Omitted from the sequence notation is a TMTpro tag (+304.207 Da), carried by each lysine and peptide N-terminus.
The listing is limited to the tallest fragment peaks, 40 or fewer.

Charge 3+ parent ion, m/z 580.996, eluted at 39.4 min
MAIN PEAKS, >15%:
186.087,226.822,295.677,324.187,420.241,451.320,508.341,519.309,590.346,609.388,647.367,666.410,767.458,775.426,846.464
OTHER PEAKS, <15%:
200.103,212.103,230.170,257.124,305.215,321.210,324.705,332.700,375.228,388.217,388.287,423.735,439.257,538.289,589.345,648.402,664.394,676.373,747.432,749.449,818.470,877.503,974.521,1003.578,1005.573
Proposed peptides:
1) DVAGQAQTGTGK (99%)
Intensity explained: 80%
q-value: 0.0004
Measured neutral mass: 1739.966 Da
Order not shown by the fragments: none
Marked peaks: 186.087 is int GQ | 200.103 is int QA | 257.124 is int AGQ | 305.215 is intact tag | 324.705 is y4-H2O^2 | 375.228 is y5-H2O^2 | 420.241 is b1 | 439.257 is y6-H2O^2 | 451.320 is y1 | 508.341 is y2 | 519.309 is b2 | 590.346 is b3 | 609.388 is y3 | 647.367 is b4 | 648.402 is y4-H2O | 666.410 is y4 | 747.432 is a5 | 749.449 is y5-H2O | 767.458 is y5 | 775.426 is b5 | 818.470 is a6 | 846.464 is b6 | 877.503 is y6-H2O | 974.521 is b7

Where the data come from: The protease here was trypsin. The instrument was Orbitrap Fusion Lumos.